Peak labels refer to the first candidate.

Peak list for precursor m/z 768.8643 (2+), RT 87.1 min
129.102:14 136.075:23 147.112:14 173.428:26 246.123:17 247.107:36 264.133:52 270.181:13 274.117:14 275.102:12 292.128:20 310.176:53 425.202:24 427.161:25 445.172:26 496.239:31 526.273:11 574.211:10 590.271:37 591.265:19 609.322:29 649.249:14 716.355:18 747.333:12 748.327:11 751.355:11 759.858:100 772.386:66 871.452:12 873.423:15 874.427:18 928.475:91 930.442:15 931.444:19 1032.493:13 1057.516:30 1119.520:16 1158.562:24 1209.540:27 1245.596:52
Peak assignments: y1-H2O (129.102) | immonium Y (136.075) | y1 (147.112) | a2 (264.133) | b2-H2O (274.117) | b2-NH3 (275.102) | b2 (292.128) | y2 (310.176) | y3 (425.202) | y4 (496.239) | y5 (609.322) | b6-NH3 (649.249) | b7-H2O (747.333) | prec-H2O(2+) (759.858) | y6 (772.386) | y7 (871.452) | y8 (928.475) | y9 (1057.516) | y10 (1158.562) | b11-H2O (1209.540) | y11 (1245.596)
Sequences that fit:
1. QYSTEGVYLADYK (confidence 99%)
Chemical formula: C70H101N15O24
Monoisotopic mass: 1535.7144 Da
Error: -0.2 ppm
Explained intensity: 67%
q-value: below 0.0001
Probable second peptide in the scan: LGVFSTGPSVPNM[Oxidation]GR (2+, m/z 767.89): b3 (270.181) | y5 (590.271) | y8 (873.423) | y9 (930.442)

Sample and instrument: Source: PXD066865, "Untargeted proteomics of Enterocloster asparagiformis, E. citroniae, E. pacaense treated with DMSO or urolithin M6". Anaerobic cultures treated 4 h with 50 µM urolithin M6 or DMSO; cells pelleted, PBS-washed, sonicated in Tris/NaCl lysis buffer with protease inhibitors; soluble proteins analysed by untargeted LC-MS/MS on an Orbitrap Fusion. Sample conditions: material: cell lysate; treatment: vehicle (DMSO); time: 4 h. The enzyme used for digestion was trypsin. The peptides were measured on Orbitrap Fusion.